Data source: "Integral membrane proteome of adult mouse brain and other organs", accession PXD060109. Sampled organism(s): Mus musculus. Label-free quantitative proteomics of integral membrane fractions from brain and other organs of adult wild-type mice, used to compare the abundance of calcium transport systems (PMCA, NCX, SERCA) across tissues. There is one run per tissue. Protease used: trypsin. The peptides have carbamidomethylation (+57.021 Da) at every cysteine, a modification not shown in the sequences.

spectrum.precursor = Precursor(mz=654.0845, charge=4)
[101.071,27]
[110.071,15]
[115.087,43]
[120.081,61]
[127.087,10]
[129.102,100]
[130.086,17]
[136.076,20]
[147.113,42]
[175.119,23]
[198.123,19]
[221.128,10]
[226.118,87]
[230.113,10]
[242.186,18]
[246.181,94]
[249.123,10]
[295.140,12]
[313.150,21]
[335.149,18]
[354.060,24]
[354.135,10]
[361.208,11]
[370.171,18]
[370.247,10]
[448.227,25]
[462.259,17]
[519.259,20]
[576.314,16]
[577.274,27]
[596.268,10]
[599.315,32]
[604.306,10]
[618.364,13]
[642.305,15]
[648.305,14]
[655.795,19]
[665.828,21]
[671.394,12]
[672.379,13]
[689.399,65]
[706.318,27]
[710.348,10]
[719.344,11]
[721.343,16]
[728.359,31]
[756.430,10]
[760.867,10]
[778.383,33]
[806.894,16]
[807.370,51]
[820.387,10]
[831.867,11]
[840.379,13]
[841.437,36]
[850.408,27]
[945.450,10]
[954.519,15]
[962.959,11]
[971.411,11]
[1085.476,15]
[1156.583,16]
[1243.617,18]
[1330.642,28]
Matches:
- LKQTFAPQSGPQSSSDILEHTDVK, probability 99%
Calculated mass: 2612.3082 Da | Mass error: +0.3 ppm | Matched intensity: 70% | Bond coverage: 18 of 23 | Observed mass: 2612.309 Da | Stretches of unproven order: L1-K2, T4-F5, P7-Q8, P11-Q12, S15-D16
Assignments: 101.071 = imm Q | 110.071 = imm H | 120.081 = imm F | 129.102 = y1-H2O+ | 130.086 = y1-NH3+ | 147.113 = y1+ | 198.123 = int(PQ-CO) | 221.128 = int(TF-CO) | 226.118 = int(PQ) | 230.113 = int(QT) | 242.186 = b2+ | 246.181 = y2+ | 249.123 = int(TF) | 295.140 = int(PQS-H2O) | 313.150 = int(PQS) | 361.208 = y3+ | 370.171 = int(PQSG) | 370.247 = b3+ | 462.259 = y4+ | 519.259 = y14+++ | 599.315 = y5+ | 618.364 = b5+ | 642.305 = y18+++ | 665.828 = y12++ | 671.394 = b6-H2O+ | 672.379 = b6-NH3+ | 689.399 = b6+ | 710.348 = y6-H2O+ | 721.343 = y13-NH3++ | 728.359 = y6+ | 778.383 = y14++ | 806.894 = y15++ | 841.437 = y7+ | 850.408 = y16++ | 954.519 = y8+ | 962.959 = y18++ | 1156.583 = y10+ | 1243.617 = y11+ | 1330.642 = y12+